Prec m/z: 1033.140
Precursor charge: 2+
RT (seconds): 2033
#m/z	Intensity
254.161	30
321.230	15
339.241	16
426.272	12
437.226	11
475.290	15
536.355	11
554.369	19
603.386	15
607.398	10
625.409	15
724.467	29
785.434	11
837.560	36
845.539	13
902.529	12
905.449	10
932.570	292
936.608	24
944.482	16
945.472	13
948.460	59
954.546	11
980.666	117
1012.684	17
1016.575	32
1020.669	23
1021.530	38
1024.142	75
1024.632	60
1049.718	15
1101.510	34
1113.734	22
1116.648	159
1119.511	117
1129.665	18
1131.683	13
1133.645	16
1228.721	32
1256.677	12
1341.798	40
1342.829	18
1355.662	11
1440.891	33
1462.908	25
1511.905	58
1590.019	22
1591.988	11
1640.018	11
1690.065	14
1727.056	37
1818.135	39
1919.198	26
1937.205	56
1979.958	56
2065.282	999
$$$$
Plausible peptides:
  KPISKAVIVLNEGIKVQTK, 0.99
PTMs: none
Calculated mass: 2064.2671 Da
Matched intensity: 61%
Backbone bonds with an ion: 15 of 18
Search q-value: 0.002
Interpreted peaks: {"b3-H2O+": 321.230, "b3+": 339.241, "b4+": 426.272, "y4+": 475.290, "b5-H2O+": 536.355, "b5+": 554.369, "y5+": 603.386, "b6-H2O+": 607.398, "b6+": 625.409, "b7+": 724.467, "b8+": 837.560, "b16++": 845.539, "y8+": 902.529, "y9+": 1016.575, "precursor-H2O++": 1024.142, "precursor-NH3++": 1024.632, "b10+": 1049.718, "y10+": 1129.665, "y11+": 1228.721, "y12+": 1341.798, "y13+": 1440.891, "b14+": 1462.908, "y14+": 1511.905, "y15+": 1640.018, "b16+": 1690.065, "y16+": 1727.056, "b17+": 1818.135, "b18+": 1919.198, "y18+": 1937.205, "precursor+": 2065.282}

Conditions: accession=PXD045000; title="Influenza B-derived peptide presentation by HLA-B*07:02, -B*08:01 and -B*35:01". The sample was taken from Homo sapiens. Experimental condition: strain: C1R.B*07:02; material: B-lymphoblastoid cells; genotype: transfected with HLA-B*07:02; treatment: uninfected; extract: HLA class I peptides immunopurified with W6/32 antibody; fraction: pool 8. Enzyme: none (no digestion step). The instrument used was Q Exactive.